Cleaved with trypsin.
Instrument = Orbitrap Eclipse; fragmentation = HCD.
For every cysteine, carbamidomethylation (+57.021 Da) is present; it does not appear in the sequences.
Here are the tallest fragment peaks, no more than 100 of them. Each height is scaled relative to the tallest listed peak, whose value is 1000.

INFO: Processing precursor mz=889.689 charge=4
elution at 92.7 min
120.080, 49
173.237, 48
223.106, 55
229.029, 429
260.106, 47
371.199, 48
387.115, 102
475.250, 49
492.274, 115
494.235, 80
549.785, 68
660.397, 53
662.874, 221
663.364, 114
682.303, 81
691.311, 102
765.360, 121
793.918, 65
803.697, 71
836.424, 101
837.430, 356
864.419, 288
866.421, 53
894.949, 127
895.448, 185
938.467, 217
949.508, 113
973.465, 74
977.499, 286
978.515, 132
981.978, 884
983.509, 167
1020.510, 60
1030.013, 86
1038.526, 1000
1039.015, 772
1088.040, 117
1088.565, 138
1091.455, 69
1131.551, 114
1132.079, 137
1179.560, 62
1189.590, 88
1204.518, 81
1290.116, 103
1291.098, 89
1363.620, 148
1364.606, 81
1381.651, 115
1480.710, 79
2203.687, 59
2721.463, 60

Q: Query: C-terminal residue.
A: R (arginine).

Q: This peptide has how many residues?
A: Number of residues: 32.

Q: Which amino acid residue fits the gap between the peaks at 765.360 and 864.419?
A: Observed difference: 99.059. Matching residue: valine (V). Residue mass: 99.068.

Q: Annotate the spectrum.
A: 492.274 = y8(2+); 549.785 = y9(2+) +D; 662.874 = y11(2+) +LL; 793.918 = y13(2+) +FD; 837.430 = y14(2+) +S; 894.949 = y15(2+) +D; 938.467 = y16(2+) +S; 981.978 = y17(2+) +S; 1038.526 = y18(2+) +L; 1088.040 = y19(2+) +V; 1131.551 = y20(2+) +S; 1290.116 = y23(2+) +SDD; 494.235 = b4; 765.360 = b7 +PSS; 864.419 = b8 +V; 977.499 = b9 +I; 1179.560 = b11 +SD; 691.311 = b13(2+) +DS; 1480.710 = b14 +V; 973.465 = y17-NH3(2+); 1030.013 = y18-NH3(2+); 1363.620 = b13-H2O; 1364.606 = b13-NH3; 682.303 = b13-H2O(2+); 223.106 = a2; 836.424 = a8; 949.508 = a9; 120.080 = imm(F); 895.448 = y15(2+)+i

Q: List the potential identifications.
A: SYSRPSSVISDDSVLSSDSFDLLDLQENRPAR [99%]